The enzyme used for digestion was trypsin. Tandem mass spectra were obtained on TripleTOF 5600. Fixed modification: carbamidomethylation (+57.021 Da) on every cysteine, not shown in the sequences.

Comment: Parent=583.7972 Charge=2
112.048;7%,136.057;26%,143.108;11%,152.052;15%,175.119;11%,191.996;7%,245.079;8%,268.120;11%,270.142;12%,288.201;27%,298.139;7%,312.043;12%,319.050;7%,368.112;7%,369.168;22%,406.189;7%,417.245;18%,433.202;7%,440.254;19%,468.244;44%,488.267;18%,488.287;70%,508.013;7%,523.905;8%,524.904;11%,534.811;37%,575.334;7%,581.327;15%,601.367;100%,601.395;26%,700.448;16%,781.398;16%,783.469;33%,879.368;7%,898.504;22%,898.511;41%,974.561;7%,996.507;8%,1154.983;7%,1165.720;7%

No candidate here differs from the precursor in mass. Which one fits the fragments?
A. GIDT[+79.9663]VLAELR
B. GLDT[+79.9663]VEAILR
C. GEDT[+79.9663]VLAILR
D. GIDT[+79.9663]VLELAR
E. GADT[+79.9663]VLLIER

Choice A (GIDT[+79.9663]VLAELR).

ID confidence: near certain
Peak identities:
y1	175.119
y2	288.201
y3	417.245
b5-H3PO4	468.244
y4	488.287
precursor-H3PO4(2+)	534.811
b6-H3PO4	581.327
y5	601.367
y6	700.448
b8-H3PO4	781.398
y7-H3PO4	783.469
y8-H3PO4	898.504